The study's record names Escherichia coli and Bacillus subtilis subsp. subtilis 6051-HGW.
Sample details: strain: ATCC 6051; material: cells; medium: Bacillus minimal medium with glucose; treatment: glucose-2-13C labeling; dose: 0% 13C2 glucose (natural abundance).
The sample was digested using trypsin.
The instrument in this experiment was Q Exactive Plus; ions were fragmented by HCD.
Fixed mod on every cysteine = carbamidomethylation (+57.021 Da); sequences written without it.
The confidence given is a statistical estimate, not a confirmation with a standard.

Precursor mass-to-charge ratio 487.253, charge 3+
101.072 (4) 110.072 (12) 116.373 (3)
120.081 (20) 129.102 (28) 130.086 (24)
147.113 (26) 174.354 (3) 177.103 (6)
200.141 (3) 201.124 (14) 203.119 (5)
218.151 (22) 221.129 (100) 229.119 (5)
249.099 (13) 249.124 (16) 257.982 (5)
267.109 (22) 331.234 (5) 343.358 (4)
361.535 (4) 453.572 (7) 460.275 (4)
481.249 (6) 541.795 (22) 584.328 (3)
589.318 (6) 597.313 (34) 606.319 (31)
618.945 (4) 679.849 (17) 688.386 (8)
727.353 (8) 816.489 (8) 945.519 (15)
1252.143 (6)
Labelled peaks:
y1 +K 147.113
y2 +A 218.151
y3 +L 331.234
y4 +E 460.275
y5 +E 589.318
y6 +V 688.386
y7 +K 816.489
y8 +E 945.519
y9^2 +H 541.795
y9^3 361.535
y10^2 +E 606.319
y11^2 +F 679.849
y11^3 453.572
b2 +TF 249.124
y1-H2O 129.102
y1-NH3 130.086
y2-H2O 200.141
y2-NH3 201.124
y10-H2O^2 597.313
a2 221.129
p-H2O^3 481.249
VE internal 229.119
EH-H2O internal 249.099
EH internal 267.109
Imm-H 110.072
Imm-F 120.081
Peptide call: TFEHEKVEELAK
Probability correct: 99%
PTMs: none | Calculated mass: 1458.7355 Da | Bonds covered: 11 of 11 | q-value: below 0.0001 | From protein: Ornithine carbamoyltransferase (argF, P18186) | Protein positions: 109-120 | Protein's organism: Bacillus subtilis | Order not fixed by the main ion series: none